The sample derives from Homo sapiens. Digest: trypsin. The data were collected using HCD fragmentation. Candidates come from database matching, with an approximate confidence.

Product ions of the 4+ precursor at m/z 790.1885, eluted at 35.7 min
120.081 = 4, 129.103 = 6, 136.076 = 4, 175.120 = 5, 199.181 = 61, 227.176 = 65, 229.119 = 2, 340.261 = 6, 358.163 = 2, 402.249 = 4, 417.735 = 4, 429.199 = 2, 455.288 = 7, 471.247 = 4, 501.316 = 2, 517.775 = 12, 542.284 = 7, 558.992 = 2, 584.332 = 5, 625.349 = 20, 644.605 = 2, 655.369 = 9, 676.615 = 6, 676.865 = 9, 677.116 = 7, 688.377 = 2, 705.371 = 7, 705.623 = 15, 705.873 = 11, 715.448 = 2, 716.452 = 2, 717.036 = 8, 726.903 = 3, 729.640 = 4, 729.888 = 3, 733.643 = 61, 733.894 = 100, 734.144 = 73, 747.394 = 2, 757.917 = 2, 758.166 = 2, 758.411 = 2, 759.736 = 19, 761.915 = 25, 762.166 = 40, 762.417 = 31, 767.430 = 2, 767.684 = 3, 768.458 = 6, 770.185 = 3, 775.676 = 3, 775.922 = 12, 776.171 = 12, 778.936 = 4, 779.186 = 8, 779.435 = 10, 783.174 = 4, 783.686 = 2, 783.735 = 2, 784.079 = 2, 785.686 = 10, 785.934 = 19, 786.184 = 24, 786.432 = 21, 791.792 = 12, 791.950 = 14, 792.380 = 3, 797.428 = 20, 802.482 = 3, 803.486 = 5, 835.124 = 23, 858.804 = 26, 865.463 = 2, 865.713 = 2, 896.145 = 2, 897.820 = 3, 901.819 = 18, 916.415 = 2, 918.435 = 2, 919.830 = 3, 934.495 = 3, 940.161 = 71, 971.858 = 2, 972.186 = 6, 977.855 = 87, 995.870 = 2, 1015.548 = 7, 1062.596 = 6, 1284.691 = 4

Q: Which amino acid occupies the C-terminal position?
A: Arginine, written R.

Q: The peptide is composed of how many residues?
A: A total of 26 residues.

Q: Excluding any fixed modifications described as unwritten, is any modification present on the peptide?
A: Yes, report carbamidomethylation on C10.

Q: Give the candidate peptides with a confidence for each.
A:
#1 LLIDEAILKC(+57.02)DAERIKLEAERFENLR: almost certain

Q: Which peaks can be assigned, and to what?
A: 175.12 y1, 402.25 y3, 417.74 y6++, 517.78 y8++, 625.35 y15+++, 717.04 y17+++, 759.74 y18+++, 797.43 y19+++, 835.12 y20+++, 858.80 y21+++, 901.82 y22+++, 940.16 y23+++, 705.37 y23++++, 977.86 y24+++, 733.64 y24++++, 1015.55 y25+++, 761.92 y25++++, 227.18 b2, 340.26 b3, 455.29 b4, 584.33 b5, 655.37 b6, 768.46 b7, 1284.69 b11, 1062.60 b18++, 199.18 a2, 785.69 precursor-H2O++++, 785.93 precursor-NH3++++, 229.12 int. ID, 358.16 int. IDE, 429.20 int. IDEA, 471.25 int. LIDE, 120.08 immonium F, 705.62 y23++++ iso1, 705.87 y23++++ iso2, 733.89 y24++++ iso1, 734.14 y24++++ iso2, 762.17 y25++++ iso1, 762.42 y25++++ iso2, 786.18 precursor-NH3++++ iso1, 786.43 precursor-NH3++++ iso2